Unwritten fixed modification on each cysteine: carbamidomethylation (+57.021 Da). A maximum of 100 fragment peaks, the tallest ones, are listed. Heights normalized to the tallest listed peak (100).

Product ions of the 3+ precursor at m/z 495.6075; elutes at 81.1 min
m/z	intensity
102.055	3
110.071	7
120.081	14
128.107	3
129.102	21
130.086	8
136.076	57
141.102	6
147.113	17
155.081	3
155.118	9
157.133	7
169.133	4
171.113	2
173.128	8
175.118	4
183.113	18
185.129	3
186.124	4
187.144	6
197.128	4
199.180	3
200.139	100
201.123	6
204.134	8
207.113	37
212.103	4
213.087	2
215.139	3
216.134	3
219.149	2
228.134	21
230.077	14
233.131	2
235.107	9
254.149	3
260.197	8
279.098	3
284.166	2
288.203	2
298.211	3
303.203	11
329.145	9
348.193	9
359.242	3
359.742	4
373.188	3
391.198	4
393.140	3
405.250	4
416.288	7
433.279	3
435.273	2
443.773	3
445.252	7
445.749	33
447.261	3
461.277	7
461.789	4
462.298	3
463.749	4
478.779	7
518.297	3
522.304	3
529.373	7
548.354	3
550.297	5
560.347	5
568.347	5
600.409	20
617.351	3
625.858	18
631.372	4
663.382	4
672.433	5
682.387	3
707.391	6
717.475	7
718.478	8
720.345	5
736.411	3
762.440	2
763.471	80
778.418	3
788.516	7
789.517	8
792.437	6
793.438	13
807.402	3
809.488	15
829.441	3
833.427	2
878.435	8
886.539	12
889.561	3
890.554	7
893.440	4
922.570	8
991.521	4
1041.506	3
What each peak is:
mz,ion
147.113,y1
260.197,y2
187.144,y3++
672.433,y6
809.488,y7
405.250,y7++
922.570,y8
461.789,y8++
568.347,y10++
625.858,y11++
707.391,y12++
235.107,b2
1041.506,b9
129.102,y1-H2O
130.086,y1-NH3
617.351,y11-NH3++
207.113,a2
298.211,IAI internal
329.145,DNV internal
393.140,YDN internal
110.071,H immonium
136.076,Y immonium
Proposed sequence: AYDNVIHDIAILK, 99%
Modified residues: none
Theoretical neutral mass: 1483.8035 Da
Precursor error: -1.9 ppm
Matched intensity: 29%
Bond coverage: 10 of 12
Protein: 1-deoxy-D-xylulose-5-phosphate synthase (dxs, A0A139LEV4)
Protein's organism: Bacteroides intestinalis
Neutral mass: 1483.801 Da
Residues the ladder does not order: N4-V5, D8-I9

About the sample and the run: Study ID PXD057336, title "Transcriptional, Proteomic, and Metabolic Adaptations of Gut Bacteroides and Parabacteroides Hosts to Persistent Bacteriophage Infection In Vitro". Protease for the digest: trypsin. The measurements used Orbitrap Exploris 480 as the mass spectrometer and HCD for fragmentation.